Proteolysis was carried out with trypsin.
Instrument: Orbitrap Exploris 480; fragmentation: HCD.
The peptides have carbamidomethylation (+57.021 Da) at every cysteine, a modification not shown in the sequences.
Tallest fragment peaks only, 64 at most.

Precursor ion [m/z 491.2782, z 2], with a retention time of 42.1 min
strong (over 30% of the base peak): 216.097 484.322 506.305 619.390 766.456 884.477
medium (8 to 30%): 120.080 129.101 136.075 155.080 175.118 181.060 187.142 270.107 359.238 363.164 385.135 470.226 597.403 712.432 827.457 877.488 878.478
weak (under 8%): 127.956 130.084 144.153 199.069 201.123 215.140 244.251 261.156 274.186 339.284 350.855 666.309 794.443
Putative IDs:
1. SQFLFLAR	0.99
Modified residues: none | Chemical formula: C47H72N12O11 | Theoretical neutral mass: 980.5444 Da | Mass error: -2.5 ppm | Explained intensity: 50% | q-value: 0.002 | Measured neutral mass: 980.542 Da | Order taken from the database: S1-Q2, L6-A7
Ion assignments: 766.46 y6; 216.10 b2; 506.31 y4; 619.39 y5; 175.12 y1; 120.08 imm(F); 363.16 b3; 359.24 y3; 877.49 y7-NH3; 261.16 int(FL); 199.07 b2-NH3